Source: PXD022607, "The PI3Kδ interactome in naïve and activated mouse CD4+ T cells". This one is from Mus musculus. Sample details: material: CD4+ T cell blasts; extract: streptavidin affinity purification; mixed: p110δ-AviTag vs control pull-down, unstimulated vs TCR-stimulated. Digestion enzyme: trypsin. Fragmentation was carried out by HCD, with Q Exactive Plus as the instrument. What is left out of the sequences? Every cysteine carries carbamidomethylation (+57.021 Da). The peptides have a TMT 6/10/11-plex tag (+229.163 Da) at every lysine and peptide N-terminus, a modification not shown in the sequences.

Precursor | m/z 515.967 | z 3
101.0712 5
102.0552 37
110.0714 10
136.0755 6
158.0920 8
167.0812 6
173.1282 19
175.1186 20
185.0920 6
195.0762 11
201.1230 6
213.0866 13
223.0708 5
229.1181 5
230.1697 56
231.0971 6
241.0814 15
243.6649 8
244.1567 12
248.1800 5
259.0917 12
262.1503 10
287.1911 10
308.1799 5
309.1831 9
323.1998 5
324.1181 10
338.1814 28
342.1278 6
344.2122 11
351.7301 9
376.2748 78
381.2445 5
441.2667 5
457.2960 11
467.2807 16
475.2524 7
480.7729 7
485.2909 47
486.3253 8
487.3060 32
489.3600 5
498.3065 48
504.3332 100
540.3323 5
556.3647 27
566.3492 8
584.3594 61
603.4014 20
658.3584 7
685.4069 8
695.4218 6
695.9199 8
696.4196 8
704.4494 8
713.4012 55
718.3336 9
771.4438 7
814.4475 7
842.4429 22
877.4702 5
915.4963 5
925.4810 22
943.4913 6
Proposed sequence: GPTVEETVQK, confident
Modifications: only the fixed ones | Elemental formula: C62[13C]8H118N14[15N]2O22 | Calculated mass: 1544.8816 Da | Share of listed intensity explained: 71% | Bond coverage: 8 of 9 | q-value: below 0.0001 | Source protein: DNA polymerase eta (Polh, Q9JJN0) | Protein's organism: Mus musculus | Precursor neutral mass: 1544.879 Da
Peak assignments: 101.0712: immonium Q; 102.0552: immonium E; 173.1282: TV-CO internal; 201.1230: TV internal; 213.0866: ET-H2O internal; 229.1181: VE internal; 230.1697: whole tag; 231.0971: ET internal; 241.0814: EE-H2O internal; 244.1567: y2-NH3^2; 259.0917: EE internal; 287.1911: b1; 344.2122: y4-NH3^2; 376.2748: y1; 457.2960: a3; 467.2807: b3-H2O; 485.2909: b3; 486.3253: y2-H2O; 487.3060: y2-NH3; 504.3332: y2; 556.3647: a4; 566.3492: b4-H2O; 584.3594: b4; 603.4014: y3; 685.4069: a5; 704.4494: y4; 713.4012: b5; 814.4475: a6; 842.4429: b6; 915.4963: a7; 925.4810: b7-H2O; 943.4913: b7